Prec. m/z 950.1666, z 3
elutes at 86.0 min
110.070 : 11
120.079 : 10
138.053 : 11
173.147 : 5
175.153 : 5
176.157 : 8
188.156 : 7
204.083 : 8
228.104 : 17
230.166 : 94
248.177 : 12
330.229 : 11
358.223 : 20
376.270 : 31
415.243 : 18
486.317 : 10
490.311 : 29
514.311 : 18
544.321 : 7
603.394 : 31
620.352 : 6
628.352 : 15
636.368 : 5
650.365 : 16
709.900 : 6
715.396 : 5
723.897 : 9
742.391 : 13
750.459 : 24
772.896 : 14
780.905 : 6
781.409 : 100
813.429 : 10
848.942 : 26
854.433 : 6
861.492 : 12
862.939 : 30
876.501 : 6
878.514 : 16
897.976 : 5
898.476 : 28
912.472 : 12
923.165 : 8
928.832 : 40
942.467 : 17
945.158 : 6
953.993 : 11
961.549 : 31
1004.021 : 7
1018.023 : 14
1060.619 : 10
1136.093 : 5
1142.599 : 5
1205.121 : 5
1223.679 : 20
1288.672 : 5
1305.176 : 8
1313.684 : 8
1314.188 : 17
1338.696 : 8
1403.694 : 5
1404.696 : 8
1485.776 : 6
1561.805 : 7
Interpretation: (tmt)-QGVNNAEK(tmt)FDYVM(ox)QFLNK(tmt)
Match probability: 0.99
PTMs: a TMT 6/10/11-plex tag on the N-terminus, a TMT 6/10/11-plex tag on K8, oxidation on M13 and a TMT 6/10/11-plex tag on K18
Error: -14.7 ppm
Explained intensity: 70%
Backbone bonds with an ion: 17 of 17
Source protein: Glutaminase kidney isoform, mitochondrial (Gls, D3Z7P3)
Residues: 352-369
Organism: Mus musculus
Measured neutral mass: 2847.478 Da
Stretches of unproven order: none
Peak assignments: {"b10++": 781.409, "cleaved tag": 230.166, "p-CH4SO+++": 928.832, "y3": 603.394, "y6-CH4SO": 961.549, "y1": 376.270, "b11++": 862.939, "y2": 490.311, "y4": 750.459, "b1": 358.223, "y8-CH4SO": 1223.679, "b2": 415.243, "b3": 514.311, "b7": 942.467, "y5": 878.514, "b8++": 650.365, "b4": 628.352, "b10-NH3++": 772.896, "b5": 742.391, "b12++": 912.472, "y5-NH3": 861.492, "a1": 330.229, "b6": 813.429, "immonium F": 120.079, "y7-CH4SO": 1060.619, "a3": 486.317, "b9++": 723.897, "y9-CH4SO": 1338.696, "b10": 1561.805, "y10-CH4SO": 1485.776, "K(tmt)FD internal": 620.352, "b11-NH3++": 854.433}

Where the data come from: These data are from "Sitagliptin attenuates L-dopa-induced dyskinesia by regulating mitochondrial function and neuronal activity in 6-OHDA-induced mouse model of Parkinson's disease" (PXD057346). In terms of species, the sample is from Mus musculus. The sample: run type: fraction series; material: striatum; mixed conditions: vehicle + L-dopa and sitagliptin + L-dopa; fraction: fraction 03. Protease used: trypsin. Data were collected with HCD fragmentation on Orbitrap Exploris 240.